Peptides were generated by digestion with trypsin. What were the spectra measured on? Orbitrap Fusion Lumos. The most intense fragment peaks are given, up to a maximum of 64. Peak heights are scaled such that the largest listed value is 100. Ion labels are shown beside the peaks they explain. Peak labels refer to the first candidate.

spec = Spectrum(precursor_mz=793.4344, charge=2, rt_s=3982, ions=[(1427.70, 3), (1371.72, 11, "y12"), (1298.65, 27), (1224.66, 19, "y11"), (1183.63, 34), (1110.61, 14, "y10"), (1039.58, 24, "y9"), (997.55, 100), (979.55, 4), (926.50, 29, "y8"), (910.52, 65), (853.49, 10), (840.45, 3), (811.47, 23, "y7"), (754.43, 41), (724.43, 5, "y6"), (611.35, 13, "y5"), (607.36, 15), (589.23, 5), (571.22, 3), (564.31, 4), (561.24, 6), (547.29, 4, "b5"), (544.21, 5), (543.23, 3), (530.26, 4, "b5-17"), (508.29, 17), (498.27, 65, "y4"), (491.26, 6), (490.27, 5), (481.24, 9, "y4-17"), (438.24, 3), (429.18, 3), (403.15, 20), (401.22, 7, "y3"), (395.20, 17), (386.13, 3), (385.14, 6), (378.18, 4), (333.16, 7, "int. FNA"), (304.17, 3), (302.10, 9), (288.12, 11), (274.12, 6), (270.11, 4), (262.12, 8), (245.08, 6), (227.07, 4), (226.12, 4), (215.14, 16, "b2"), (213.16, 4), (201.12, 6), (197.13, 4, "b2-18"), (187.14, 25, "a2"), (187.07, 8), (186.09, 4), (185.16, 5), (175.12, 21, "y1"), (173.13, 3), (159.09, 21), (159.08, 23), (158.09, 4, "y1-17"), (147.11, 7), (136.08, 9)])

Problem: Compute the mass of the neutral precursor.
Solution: 1584.854 Da; that is (m/z − 1.00728) times 2.

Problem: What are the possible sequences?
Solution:
#1 TLFNALDSILPPER (confidence 0.99)

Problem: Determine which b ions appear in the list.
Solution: b2 and b5.